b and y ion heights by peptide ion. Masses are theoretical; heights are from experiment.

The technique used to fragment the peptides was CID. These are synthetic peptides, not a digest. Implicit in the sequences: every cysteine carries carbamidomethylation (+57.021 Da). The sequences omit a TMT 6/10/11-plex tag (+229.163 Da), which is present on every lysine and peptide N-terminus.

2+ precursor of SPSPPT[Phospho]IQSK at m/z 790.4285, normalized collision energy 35
[
{317.202, 51%} "b1"
{376.276, 46%} "y1"
{414.255, 13%} "b2"
{443.236, 3%} "y5(2+)"
{463.308, 25%} "y2"
{491.762, 36%} "y6(2+)"
{501.287, 59%} "b3"
{540.289, 11%} "y7(2+)"
{583.805, 27%} "y8(2+)"
{591.366, 45%} "y3"
{598.340, 7%} "b4"
{632.331, 21%} "y9(2+)"
{695.393, 38%} "b5"
{704.450, 100%} "y4"
{876.407, 2%} "b6"
{885.464, 9%} "y5"
{982.517, 15%} "y6"
{989.491, 8%} "b7"
{1079.570, 50%} "y7"
{1117.549, 10%} "b8"
{1166.602, 27%} "y8"
{1204.581, 11%} "b9"
{1263.655, 26%} "y9"
]

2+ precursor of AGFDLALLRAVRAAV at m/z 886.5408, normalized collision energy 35
[
{301.207, 7%} "b1"
{358.229, 3%} "b2"
{371.738, 1%} "y7(2+)"
{416.262, 4%} "y4"
{428.280, 1%} "y8(2+)"
{484.822, 3%} "y9(2+)"
{505.297, 4%} "b3"
{515.330, 5%} "y5"
{520.340, 1%} "y10(2+)"
{576.882, 44%} "y11(2+)"
{586.367, 9%} "y6"
{620.324, 100%} "b4"
{629.379, 4%} "b10(2+)"
{634.396, 6%} "y12(2+)"
{678.914, 7%} "b11(2+)"
{733.408, 10%} "b5"
{736.441, 49%} "y14(2+)"
{742.468, 8%} "y7"
{756.964, 36%} "b12(2+)"
{792.483, 27%} "b13(2+)"
{804.445, 10%} "b6"
{828.001, 81%} "b14(2+)"
{855.552, 43%} "y8"
{917.529, 8%} "b7"
{968.636, 3%} "y9"
{1030.613, 6%} "b8"
{1039.673, 5%} "y10"
{1152.758, 70%} "y11"
{1186.715, 8%} "b9"
{1257.752, 4%} "b10"
{1267.784, 3%} "y12"
{1356.820, 4%} "b11"
{1414.853, 1%} "y13"
{1471.874, 4%} "y14"
]

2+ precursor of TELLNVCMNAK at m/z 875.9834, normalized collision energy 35
[
{331.218, 14%} "b1"
{376.276, 25%} "y1"
{447.313, 20%} "y2"
{460.260, 80%} "b2"
{561.356, 23%} "y3"
{573.345, 76%} "b3"
{686.429, 67%} "b4"
{692.396, 28%} "y4"
{800.472, 87%} "b5"
{852.427, 100%} "y5"
{899.540, 51%} "b6"
{951.495, 47%} "y6"
{1059.571, 19%} "b7"
{1065.538, 96%} "y7"
{1178.622, 55%} "y8"
{1190.611, 17%} "b8"
{1291.706, 35%} "y9"
{1304.654, 18%} "b9"
{1375.691, 18%} "b10"
{1420.749, 16%} "y10"
]

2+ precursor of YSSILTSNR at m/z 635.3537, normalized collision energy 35
[
{289.162, 3%} "y2"
{352.208, 1%} "y6(2+)"
{376.194, 16%} "y3"
{393.234, 36%} "b1"
{439.241, 5%} "y8(2+)"
{477.242, 20%} "y4"
{480.266, 22%} "b2"
{567.298, 43%} "b3"
{590.326, 31%} "y5"
{680.382, 81%} "b4"
{703.410, 17%} "y6"
{790.442, 32%} "y7"
{793.466, 100%} "b5"
{877.474, 100%} "y8"
{894.513, 50%} "b6"
{981.545, 13%} "b7"
{1095.588, 32%} "b8"
]

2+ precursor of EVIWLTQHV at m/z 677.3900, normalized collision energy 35
[
{255.145, 7%} "y2"
{359.213, 1%} "b1"
{383.204, 1%} "y3"
{458.281, 2%} "b2"
{484.251, 3%} "y4"
{571.365, 6%} "b3"
{597.336, 8%} "y5"
{618.851, 100%} "b8(2+)"
{757.445, 6%} "b4"
{783.415, 2%} "y6"
{870.529, 11%} "b5"
{971.576, 6%} "b6"
{1099.635, 16%} "b7"
]

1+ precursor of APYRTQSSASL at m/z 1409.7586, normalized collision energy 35
[
{398.260, 1%} "b2"
{561.323, 12%} "b3"
{693.341, 6%} "y7"
{717.424, 30%} "b4"
{818.472, 21%} "b5"
{849.442, 23%} "y8"
{946.531, 24%} "b6"
{1012.506, 4%} "y9"
{1033.563, 22%} "b7"
{1109.559, 89%} "y10"
{1120.595, 24%} "b8"
{1191.632, 33%} "b9"
{1278.664, 100%} "b10"
]

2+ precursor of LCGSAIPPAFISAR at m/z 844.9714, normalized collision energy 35
[
{333.188, 2%} "y3"
{343.254, 14%} "b1"
{429.745, 1%} "y8(2+)"
{446.272, 2%} "y4"
{503.285, 8%} "b2"
{560.306, 4%} "b3"
{593.341, 4%} "y5"
{647.338, 21%} "b4"
{664.378, 8%} "y6"
{718.376, 68%} "b5"
{761.430, 8%} "y7"
{831.460, 83%} "b6"
{858.483, 100%} "y8"
{928.512, 3%} "b7"
{971.567, 17%} "y9"
{1025.565, 2%} "b8"
{1042.604, 12%} "y10"
{1096.602, 5%} "b9"
{1129.636, 8%} "y11"
{1186.658, 17%} "y12"
{1243.671, 3%} "b10"
{1346.688, 27%} "y13"
{1356.755, 2%} "b11"
{1443.787, 2%} "b12"
{1514.824, 3%} "b13"
]

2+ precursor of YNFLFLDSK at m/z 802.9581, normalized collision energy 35
[
{376.276, 7%} "y1"
{393.234, 11%} "b1"
{463.308, 100%} "y2"
{507.276, 14%} "b2"
{578.335, 16%} "y3"
{654.345, 26%} "b3"
{691.419, 20%} "y4"
{767.429, 33%} "b4"
{838.487, 31%} "y5"
{914.497, 26%} "b5"
{951.571, 19%} "y6"
{1027.581, 15%} "b6"
{1098.640, 11%} "y7"
{1142.608, 85%} "b7"
{1212.683, 14%} "y8"
{1229.640, 4%} "b8"
]

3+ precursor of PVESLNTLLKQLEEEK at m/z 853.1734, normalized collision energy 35
[
{327.223, 1%} "b1"
{376.276, 32%} "y1"
{426.291, 16%} "b2"
{502.777, 1%} "y6(2+)"
{505.318, 33%} "y2"
{555.334, 43%} "b3"
{634.361, 46%} "y3"
{642.366, 13%} "b4"
{681.406, 37%} "y7(2+)"
{737.948, 28%} "y8(2+)"
{755.450, 18%} "b5"
{763.404, 66%} "y4"
{777.487, 66%} "b10(2+)"
{794.490, 12%} "y9(2+)"
{841.516, 47%} "b11(2+)"
{845.014, 5%} "y10(2+)"
{869.493, 13%} "b6"
{876.488, 42%} "y5"
{898.058, 37%} "b12(2+)"
{902.035, 20%} "y11(2+)"
{958.577, 21%} "y12(2+)"
{962.580, 100%} "b13(2+)"
{970.541, 17%} "b7"
{1002.093, 74%} "y13(2+)"
{1004.546, 32%} "y6"
{1027.101, 67%} "b14(2+)"
{1066.614, 48%} "y14(2+)"
{1083.625, 20%} "b8"
{1091.622, 81%} "b15(2+)"
{1116.149, 8%} "y15(2+)"
{1196.709, 21%} "b9"
{1361.804, 16%} "y7"
{1474.888, 8%} "y8"
{1553.967, 3%} "b10"
{1587.972, 2%} "y9"
{1682.025, 2%} "b11"
{1689.020, 3%} "y10"
{1803.063, 2%} "y11"
]

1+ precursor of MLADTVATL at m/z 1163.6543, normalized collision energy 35
[
{361.211, 5%} "b1"
{474.295, 10%} "b2"
{545.332, 11%} "b3"
{660.359, 73%} "b4"
{761.406, 46%} "b5"
{860.475, 84%} "b6"
{931.512, 100%} "b7"
{1032.560, 72%} "b8"
]

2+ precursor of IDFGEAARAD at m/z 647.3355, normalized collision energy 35
[
{205.082, 1%} "y2"
{316.654, 1%} "y6(2+)"
{343.254, 14%} "b1"
{345.164, 1%} "y7(2+)"
{361.183, 3%} "y3"
{432.220, 6%} "y4"
{458.281, 96%} "b2"
{503.257, 35%} "y5"
{545.298, 100%} "b8(2+)"
{580.817, 41%} "b9(2+)"
{605.350, 9%} "b3"
{632.300, 6%} "y6"
{662.371, 8%} "b4"
{689.321, 9%} "y7"
{791.414, 48%} "b5"
{836.390, 91%} "y8"
{862.451, 18%} "b6"
{933.488, 15%} "b7"
{951.417, 29%} "y9"
]

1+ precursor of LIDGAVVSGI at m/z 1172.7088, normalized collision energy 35
[
{343.254, 4%} "b1"
{456.338, 12%} "b2"
{571.365, 77%} "b3"
{628.387, 12%} "b4"
{699.424, 52%} "b5"
{798.492, 94%} "b6"
{830.462, 3%} "y9"
{897.561, 100%} "b7"
{984.593, 47%} "b8"
{1041.614, 28%} "b9"
]